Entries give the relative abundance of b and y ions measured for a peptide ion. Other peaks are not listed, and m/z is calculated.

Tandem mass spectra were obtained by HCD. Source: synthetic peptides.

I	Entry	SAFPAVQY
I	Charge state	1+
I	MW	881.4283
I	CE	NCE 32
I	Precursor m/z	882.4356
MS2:
159.08;0.06 (b2),
306.14;0.34 (b3),
310.14;0.41 (y2),
403.20;0.22 (b4),
409.21;0.21 (y3),
474.23;0.39 (b5),
573.30;0.26 (b6),
577.30;1.00 (y5),
701.36;0.03 (b7),
724.37;0.14 (y6)

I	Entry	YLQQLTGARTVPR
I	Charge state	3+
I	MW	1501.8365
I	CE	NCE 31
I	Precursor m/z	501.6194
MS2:
175.12;0.06 (y1),
272.17;0.02 (y2),
277.15;0.08 (b2),
378.73;0.06 (y7²⁺),
405.21;0.02 (b3),
429.25;0.12 (y8²⁺),
485.79;0.18 (y9²⁺),
549.82;0.41 (y10²⁺),
613.85;1.00 (y11²⁺),
670.39;0.22 (y12²⁺)

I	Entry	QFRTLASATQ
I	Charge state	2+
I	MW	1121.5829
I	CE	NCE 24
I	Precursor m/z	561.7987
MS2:
147.08;1.00 (y1),
248.12;0.82 (y2),
276.13;0.02 (b2),
319.16;0.09 (y3),
402.72;0.04 (b7²⁺),
406.19;0.10 (y4),
424.24;0.03 (y8²⁺),
432.24;0.03 (b3),
438.24;0.14 (b8²⁺),
477.23;0.05 (y5),
488.76;0.22 (b9²⁺),
533.28;0.02 (b4),
646.37;0.09 (b5),
717.40;0.20 (b6),
804.44;0.16 (b7),
847.46;0.08 (y8),
875.47;0.58 (b8),
976.52;0.61 (b9)

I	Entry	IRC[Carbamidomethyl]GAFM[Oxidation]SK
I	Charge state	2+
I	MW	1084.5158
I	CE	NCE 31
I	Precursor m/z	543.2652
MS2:
147.11;0.53 (y1),
234.14;0.88 (y2),
270.19;0.12 (b2),
353.18;0.05 (b6²⁺),
381.18;0.21 (y3),
426.70;0.08 (b7²⁺),
430.22;0.05 (b3),
558.28;0.43 (b5),
656.31;0.04 (y6),
705.35;1.00 (b6),
816.34;0.20 (y7),
852.39;0.44 (b7),
939.42;0.23 (b8)

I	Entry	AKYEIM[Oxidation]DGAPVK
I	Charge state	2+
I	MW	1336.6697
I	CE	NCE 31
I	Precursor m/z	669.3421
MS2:
147.11;0.40 (y1),
200.14;1.00 (b2),
246.18;0.07 (y2),
343.23;0.88 (y3),
363.20;0.36 (b3),
414.27;0.10 (y4),
423.72;0.05 (y8²⁺),
471.29;0.50 (y5),
492.25;0.19 (b4),
498.23;0.02 (b9²⁺),
569.78;0.10 (y10²⁺),
586.32;0.19 (y6),
605.33;0.12 (b5),
633.82;0.36 (y11²⁺),
733.35;0.36 (y7),
752.36;0.02 (b6),
846.44;0.43 (y8),
867.39;0.12 (b7),
975.48;0.45 (y9),
995.45;0.26 (b9),
1138.54;0.98 (y10),
1191.57;0.10 (b11)

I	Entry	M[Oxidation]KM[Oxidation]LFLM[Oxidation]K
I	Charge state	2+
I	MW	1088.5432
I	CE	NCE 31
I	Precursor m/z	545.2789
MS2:
147.11;0.86 (y1),
276.14;0.97 (b2),
294.15;1.00 (y2),
342.17;0.08 (b5²⁺),
398.71;0.08 (b6²⁺),
407.23;0.58 (y3),
407.71;0.03 (y6²⁺),
423.17;0.24 (b3),
471.76;0.34 (y7²⁺),
536.26;0.58 (b4),
554.30;0.53 (y4),
667.38;0.65 (y5),
683.33;0.39 (b5),
796.41;0.41 (b6),
814.42;0.89 (y6),
942.52;0.11 (y7),
943.45;0.09 (b7)

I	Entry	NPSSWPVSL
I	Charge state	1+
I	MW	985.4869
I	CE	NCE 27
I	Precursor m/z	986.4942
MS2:
212.10;0.25 (b2),
219.13;0.06 (y2),
299.14;0.10 (b3),
386.17;0.36 (b4),
415.26;1.00 (y4),
572.25;0.28 (b5),
601.33;0.44 (y5),
768.37;0.11 (b7),
872.45;0.21 (y8)